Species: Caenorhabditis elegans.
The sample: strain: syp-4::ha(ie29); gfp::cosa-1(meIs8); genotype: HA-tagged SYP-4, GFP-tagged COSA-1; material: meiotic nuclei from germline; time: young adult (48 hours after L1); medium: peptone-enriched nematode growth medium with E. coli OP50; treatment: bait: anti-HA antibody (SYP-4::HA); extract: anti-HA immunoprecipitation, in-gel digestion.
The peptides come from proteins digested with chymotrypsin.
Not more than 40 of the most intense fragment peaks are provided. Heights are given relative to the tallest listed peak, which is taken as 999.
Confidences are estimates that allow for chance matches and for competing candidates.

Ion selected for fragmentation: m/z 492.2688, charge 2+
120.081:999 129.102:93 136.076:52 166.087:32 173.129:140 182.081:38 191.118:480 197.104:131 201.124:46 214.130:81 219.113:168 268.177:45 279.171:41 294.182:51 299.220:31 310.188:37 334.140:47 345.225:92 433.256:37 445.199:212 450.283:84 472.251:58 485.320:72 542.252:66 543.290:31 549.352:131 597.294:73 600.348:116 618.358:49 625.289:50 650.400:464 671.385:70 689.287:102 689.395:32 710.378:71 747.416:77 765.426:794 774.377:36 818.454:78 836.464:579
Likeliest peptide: FADTVRKF
Probability: 99%
Next best: none close
Molecular formula: C46H70N12O12
Calculated mass: 982.5236 Da
Precursor error: -0.6 ppm
Explained intensity: 74%
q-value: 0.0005
Source protein: Short/branched chain specific acyl-CoA dehydrogenase, mitochondrial (acdh-1, H2KZG6)
Position in protein: 55-62
Protein's organism: Caenorhabditis elegans
Stretches of unproven order: none
Interpreted peaks:
120.081 999 Imm-F
129.102 93 unassigned
136.076 52 unassigned
166.087 32 y1
173.129 140 internal-TV-CO
182.081 38 unassigned
191.118 480 a2
197.104 131 unassigned
201.124 46 internal-TV
214.130 81 unassigned
219.113 168 b2
268.177 45 unassigned
279.171 41 unassigned
294.182 51 y2
299.220 31 unassigned
310.188 37 unassigned
334.140 47 b3
345.225 92 unassigned
433.256 37 y3-NH3
445.199 212 unassigned
450.283 84 y3
472.251 58 internal-DTVR
485.320 72 internal-TVRK
542.252 66 unassigned
543.290 31 unassigned
549.352 131 y4
597.294 73 unassigned
600.348 116 unassigned
618.358 49 unassigned
625.289 50 unassigned
650.400 464 y5
671.385 70 unassigned
689.287 102 unassigned
689.395 32 unassigned
710.378 71 unassigned
747.416 77 y6-H2O
765.426 794 y6
774.377 36 unassigned
818.454 78 b7
836.464 579 y7